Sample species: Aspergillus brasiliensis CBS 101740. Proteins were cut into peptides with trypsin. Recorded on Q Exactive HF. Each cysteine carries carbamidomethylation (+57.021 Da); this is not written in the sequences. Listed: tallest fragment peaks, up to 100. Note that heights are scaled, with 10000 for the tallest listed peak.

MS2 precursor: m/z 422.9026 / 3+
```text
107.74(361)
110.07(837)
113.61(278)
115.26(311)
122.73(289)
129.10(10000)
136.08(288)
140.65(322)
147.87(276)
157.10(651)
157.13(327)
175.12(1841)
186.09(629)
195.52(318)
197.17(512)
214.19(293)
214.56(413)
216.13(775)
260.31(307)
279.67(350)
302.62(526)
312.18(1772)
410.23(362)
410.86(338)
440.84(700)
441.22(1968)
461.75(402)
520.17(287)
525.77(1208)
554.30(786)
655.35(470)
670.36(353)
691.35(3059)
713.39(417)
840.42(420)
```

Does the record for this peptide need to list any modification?
The answer is no.

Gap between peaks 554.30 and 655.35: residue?
The separation is 101.05, consistent with threonine (T) at residue mass 101.05.

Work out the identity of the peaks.
ion	m/z
y3	441.22
y1	175.12
y2	312.18
immonium H	110.07
y4	554.30
y5	655.35
y7	840.42
b7	713.39
b4-NH3	410.23
a2	214.19

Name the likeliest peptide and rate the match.
1. KIGQANTLEHR, probability 99%